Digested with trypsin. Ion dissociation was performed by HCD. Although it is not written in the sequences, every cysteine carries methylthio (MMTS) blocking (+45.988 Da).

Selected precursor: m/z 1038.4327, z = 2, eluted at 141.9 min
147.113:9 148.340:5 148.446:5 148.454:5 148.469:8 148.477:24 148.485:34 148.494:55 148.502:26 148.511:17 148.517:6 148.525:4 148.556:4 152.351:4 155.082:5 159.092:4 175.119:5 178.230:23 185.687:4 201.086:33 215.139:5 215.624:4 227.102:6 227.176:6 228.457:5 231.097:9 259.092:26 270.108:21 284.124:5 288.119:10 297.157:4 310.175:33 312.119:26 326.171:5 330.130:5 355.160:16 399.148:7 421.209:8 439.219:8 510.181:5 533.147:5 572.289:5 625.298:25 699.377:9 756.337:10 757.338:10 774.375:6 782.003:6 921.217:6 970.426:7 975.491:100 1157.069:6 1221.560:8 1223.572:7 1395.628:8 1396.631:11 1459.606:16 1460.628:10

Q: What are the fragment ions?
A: 147.113 [y1] | 159.092 [imm(W)] | 231.097 [a2] | 259.092 [b2] | 270.108 [internal AES-H2O] | 288.119 [internal AES] | 310.175 [y2] | 312.119 [b3-H2O] | 330.130 [b3] | 421.209 [y3-H2O] | 439.219 [y3] | 625.298 [y4] | 756.337 [y5] | 970.426 [y7] | 1223.572 [y10-CH4SO] | 1395.628 [y12-CH4SO] | 1396.631 [y12-CH4SO iso1]

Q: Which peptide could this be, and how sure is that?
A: EEAESAGDGLM(+15.99)DVMWEYK (99%)

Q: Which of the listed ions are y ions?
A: y1, y2, y3, y4, y5 and y7.

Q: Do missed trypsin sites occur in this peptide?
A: Count: 0.

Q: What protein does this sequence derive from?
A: CD2 antigen cytoplasmic tail-binding protein 2 (Cd2bp2, Q9CWK3), residues 270 to 287.

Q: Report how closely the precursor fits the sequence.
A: Calculated m/z: 1038.4323; error: +0.4 ppm.